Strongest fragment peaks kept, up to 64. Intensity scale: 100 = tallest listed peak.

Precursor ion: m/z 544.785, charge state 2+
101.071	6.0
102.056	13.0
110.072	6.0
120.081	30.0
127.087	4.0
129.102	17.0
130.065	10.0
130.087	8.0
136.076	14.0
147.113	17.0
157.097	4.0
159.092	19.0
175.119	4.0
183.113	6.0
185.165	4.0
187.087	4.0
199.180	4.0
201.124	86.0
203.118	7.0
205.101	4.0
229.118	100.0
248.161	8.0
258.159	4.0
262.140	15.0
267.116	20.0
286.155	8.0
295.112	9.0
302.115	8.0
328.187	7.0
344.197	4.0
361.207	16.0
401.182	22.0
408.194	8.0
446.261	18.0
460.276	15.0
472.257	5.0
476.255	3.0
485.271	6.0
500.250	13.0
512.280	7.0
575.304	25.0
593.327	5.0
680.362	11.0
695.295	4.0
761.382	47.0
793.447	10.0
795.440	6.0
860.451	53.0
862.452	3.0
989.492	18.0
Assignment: VEVWDVVDK
Certainty: firm
Modified residues: none
Formula: C50H77N11O16
Matched intensity: 69%
Cleavages seen: 8 of 8
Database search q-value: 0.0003
Organism: Mus musculus
Precursor neutral mass: 1087.555 Da
Order not shown by the fragments: none
Annotated peaks: b2 (229.118), a2 (201.124), y7 (860.451), y6 (761.382), y5 (575.304), int(VWD) (401.182), immonium W (159.092), y8 (989.492), y1-H2O (129.102), y1 (147.113), y3 (361.207), y2 (262.140), y4 (460.276), immonium E (102.056), int(VWDV) (500.250), y1-NH3 (130.087), int(VW) (286.155), int(WD) (302.115), b3 (328.187), int(VW-CO) (258.159)

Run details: In terms of species, the sample is from Mus musculus. Experimental condition: material: brain. Cleavage enzyme: trypsin. Mass spectrometer: Q Exactive.